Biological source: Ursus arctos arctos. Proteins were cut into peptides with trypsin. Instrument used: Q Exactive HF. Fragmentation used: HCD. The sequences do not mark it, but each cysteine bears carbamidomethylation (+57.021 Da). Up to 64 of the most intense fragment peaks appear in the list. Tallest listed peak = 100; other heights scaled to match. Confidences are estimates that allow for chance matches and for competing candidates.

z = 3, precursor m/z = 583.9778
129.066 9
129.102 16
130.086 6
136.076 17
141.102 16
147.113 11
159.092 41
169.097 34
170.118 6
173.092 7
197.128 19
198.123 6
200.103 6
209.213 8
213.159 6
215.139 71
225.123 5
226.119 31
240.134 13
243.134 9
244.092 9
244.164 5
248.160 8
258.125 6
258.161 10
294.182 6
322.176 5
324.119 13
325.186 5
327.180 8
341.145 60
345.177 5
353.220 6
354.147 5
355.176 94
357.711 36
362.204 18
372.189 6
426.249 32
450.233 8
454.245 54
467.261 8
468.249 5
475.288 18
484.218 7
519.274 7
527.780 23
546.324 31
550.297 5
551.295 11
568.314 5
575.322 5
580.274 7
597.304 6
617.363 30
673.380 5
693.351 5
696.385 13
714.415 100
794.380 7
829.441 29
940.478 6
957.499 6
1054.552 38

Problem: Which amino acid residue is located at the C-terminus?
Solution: K, that is, lysine.

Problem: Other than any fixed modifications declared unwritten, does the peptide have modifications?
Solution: No, none.

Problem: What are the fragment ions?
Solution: 147.113: y1 +K, 248.160: y2 +T, 362.204: y3 +N, 475.288: y4 +L, 546.324: y5 +A, 617.363: y6 +A, 714.415: y7 +P, 357.711: y7 2+, 829.441: y8 +D, 957.499: y9 +Q, 1054.552: y10 +P, 527.780: y10 2+, 243.134: b2 +EI, 597.304: b5 +PAW, 129.102: y1-H2O, 130.086: y1-NH3, 345.177: y3-NH3, 173.092: y3-NH3 2+, 940.478: y9-NH3, 568.314: y11-H2O 2+, 225.123: b2-H2O, 322.176: b3-H2O, 215.139: a2, 141.102: int(PA-CO), 169.097: int(PA), 197.128: int(VP), 198.123: int(PQ-CO), 226.119: int(PQ), 240.134: int(PAA), 244.092: int(QD), 258.125: int(AW), 325.186: int(VPQ), 341.145: int(PQD), 353.220: int(PAAL), 355.176: int(PAW), 454.245: int(PAWV), 467.261: int(PAALN), 551.295: int(PAWVP), 580.274: int(PQDPAA), 159.092: W immonium

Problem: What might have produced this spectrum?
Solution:
  EIPAWVPQDPAALNTK (very strong)

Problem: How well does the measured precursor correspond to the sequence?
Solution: The calculated m/z comes out at 583.9772, for an error of +1.0 ppm.

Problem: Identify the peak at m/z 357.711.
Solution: m/z: 357.711 | Ion: y7 2+ | Description: the last 7 residues (PAALNTK), charge 2+

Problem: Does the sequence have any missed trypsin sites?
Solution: No site was missed.